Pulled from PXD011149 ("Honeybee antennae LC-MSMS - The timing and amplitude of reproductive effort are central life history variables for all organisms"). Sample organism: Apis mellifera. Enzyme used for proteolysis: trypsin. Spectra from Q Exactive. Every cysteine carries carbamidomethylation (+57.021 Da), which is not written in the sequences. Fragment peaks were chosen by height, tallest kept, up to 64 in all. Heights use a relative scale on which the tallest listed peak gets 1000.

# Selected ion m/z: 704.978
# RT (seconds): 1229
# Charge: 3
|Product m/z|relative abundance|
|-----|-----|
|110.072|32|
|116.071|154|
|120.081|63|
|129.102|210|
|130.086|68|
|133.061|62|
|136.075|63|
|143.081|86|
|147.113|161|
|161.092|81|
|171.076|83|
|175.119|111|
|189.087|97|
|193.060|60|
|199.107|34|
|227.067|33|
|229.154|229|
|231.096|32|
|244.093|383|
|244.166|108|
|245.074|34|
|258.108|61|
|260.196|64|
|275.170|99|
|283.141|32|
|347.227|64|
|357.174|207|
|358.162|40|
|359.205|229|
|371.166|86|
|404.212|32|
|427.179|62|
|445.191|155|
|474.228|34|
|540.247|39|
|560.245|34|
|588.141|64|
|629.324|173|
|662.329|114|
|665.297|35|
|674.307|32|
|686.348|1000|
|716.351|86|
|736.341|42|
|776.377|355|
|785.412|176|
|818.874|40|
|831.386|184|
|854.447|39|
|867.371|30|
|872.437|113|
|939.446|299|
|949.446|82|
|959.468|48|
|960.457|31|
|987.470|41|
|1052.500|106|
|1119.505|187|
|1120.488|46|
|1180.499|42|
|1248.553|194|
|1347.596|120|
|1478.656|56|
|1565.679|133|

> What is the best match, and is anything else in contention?
1. STSSNASMVECKDELDSPR	near certain, 99%

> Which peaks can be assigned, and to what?
- a2, 161.092
- b2-H2O, 171.076
- y1, 175.119
- b2, 189.087
- b3-H2O, 258.108
- int(DEL), 358.162
- y3, 359.205
- int(ELDS), 445.191
- y4, 474.228
- y11-H2O++, 665.297
- y11++, 674.307
- y6, 716.351
- y14++, 818.874
- y7, 831.386
- y15-NH3++, 867.371
- y8, 959.468
- y9, 1119.505
- y10, 1248.553
- y11, 1347.596
- y12, 1478.656
- y13, 1565.679